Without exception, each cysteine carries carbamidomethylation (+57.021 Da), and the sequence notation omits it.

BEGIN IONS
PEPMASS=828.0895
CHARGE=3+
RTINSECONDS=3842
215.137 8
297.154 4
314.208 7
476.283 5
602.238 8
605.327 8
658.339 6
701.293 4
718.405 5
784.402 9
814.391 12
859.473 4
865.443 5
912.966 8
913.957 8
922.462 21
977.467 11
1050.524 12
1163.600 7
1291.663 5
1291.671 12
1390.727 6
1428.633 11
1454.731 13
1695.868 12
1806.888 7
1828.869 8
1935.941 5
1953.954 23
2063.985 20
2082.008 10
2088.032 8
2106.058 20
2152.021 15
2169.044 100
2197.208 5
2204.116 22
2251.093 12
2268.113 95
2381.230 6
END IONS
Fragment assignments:
476.283 y4
605.327 y5
718.405 y6
865.443 y7
922.462 y8
1050.524 y9
1163.600 y10
1291.671 y11
1454.731 y12
784.402 y13^2+
1695.868 y14
912.966 y15^2+
1953.954 y16
977.467 y16^2+
2082.008 y17
2169.044 y18
2268.113 y19
2381.230 y20
215.137 b2
314.208 b3
658.339 b6
1390.727 y12-CH4SO
1806.888 y15-H2O
1935.941 y16-H2O
2063.985 y17-H2O
2152.021 y18-NH3
2204.116 y19-CH4SO
2251.093 y19-NH3
ID: TIVSQEEQIYQLQGM[Oxidation]LESNKK - 99%
PTMs: oxidation on M15 | Molecular formula: C106H176N28O38S | Theoretical neutral mass: 2481.2421 Da | Mass error: +1.8 ppm | Backbone bonds with an ion: 17 of 20

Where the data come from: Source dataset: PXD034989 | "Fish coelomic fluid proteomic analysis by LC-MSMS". Proteins were subjected to digestion with trypsin. The measurements were made on timsTOF Pro.